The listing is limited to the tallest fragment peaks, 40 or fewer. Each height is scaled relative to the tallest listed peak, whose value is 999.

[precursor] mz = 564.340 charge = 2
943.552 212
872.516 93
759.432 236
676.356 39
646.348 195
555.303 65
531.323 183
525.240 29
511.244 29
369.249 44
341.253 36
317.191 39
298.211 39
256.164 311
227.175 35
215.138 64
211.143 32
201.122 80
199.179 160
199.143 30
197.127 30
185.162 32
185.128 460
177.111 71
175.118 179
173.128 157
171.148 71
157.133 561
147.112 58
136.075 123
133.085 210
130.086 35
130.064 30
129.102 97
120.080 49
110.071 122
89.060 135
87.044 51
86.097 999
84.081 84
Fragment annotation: 175.118 = y1, 317.191 = y3, 531.323 = y5, 646.348 = y6, 759.432 = y7, 872.516 = y8, 943.552 = y9, 185.128 = b2, 256.164 = b3, 369.249 = b4, 157.133 = a2, 341.253 = a4, 197.127 = int(TL-H2O), 199.179 = int(LL-CO), 215.138 = int(TL), 227.175 = int(LL), 298.211 = int(IAL), 86.097 = immonium L/I
Leading candidate: AIALLDTLAAR
Confidence in the match: very strong, 99%
Not ruled out: -
Mods: none; Elemental formula: C50H90N14O15; Calculated mass: 1126.6710 Da; Cleavages seen: 7 of 10; Species: Nitrospira moscoviensis

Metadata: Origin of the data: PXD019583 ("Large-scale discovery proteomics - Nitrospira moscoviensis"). Taxonomy: Nitrospira moscoviensis. Conditions of this sample: run type: fraction series; strain: M-1; genome: NZ_CP011801.1; material: cells; medium: NOB mineral salts medium with nitrite; setting: membrane bioreactor, steady state; extract: soluble protein fraction, high pH reversed-phase fractionated; fraction: high pH fraction 6. The enzyme used for digestion was trypsin. Data acquired on Q Exactive.